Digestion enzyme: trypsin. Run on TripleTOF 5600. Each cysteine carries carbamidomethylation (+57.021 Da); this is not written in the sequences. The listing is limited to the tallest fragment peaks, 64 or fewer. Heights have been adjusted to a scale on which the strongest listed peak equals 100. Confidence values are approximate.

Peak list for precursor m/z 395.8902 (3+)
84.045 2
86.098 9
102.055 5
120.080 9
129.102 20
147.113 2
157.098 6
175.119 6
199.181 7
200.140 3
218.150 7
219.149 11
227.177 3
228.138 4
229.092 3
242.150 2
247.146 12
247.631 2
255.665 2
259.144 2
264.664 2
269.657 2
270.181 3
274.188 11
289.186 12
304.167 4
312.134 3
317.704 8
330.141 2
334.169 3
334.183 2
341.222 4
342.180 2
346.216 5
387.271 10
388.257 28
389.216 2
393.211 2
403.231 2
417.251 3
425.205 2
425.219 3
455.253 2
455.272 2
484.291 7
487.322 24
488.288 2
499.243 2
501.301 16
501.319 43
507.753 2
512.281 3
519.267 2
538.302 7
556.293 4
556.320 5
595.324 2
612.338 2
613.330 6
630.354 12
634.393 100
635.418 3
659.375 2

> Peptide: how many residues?
Residue count: 10.

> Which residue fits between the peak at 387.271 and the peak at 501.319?
Subtraction gives 114.048, which matches the residue mass of asparagine (N) (114.043).

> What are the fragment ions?
84.045 Imm-E-H2O, 86.098 Imm-L/I, 102.055 Imm-E, 175.119 y1, 199.181 a2, 227.177 b2, 274.188 y2, 330.141 int NNT, 341.222 b3, 342.180 int INN, 387.271 y3, 455.253 b4, 484.291 y4-NH3, 501.319 y4, 538.302 b5-H2O, 612.338 y5-H2O, 613.330 y5-NH3, 630.354 y5

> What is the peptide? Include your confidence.
IINNTENLVR (99%)

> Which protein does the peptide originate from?
Phosphoserine aminotransferase (PSAT1, Q9Y617), residues 52 to 61.

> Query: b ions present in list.
b2, b3 and b4.

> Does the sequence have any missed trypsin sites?
None were missed.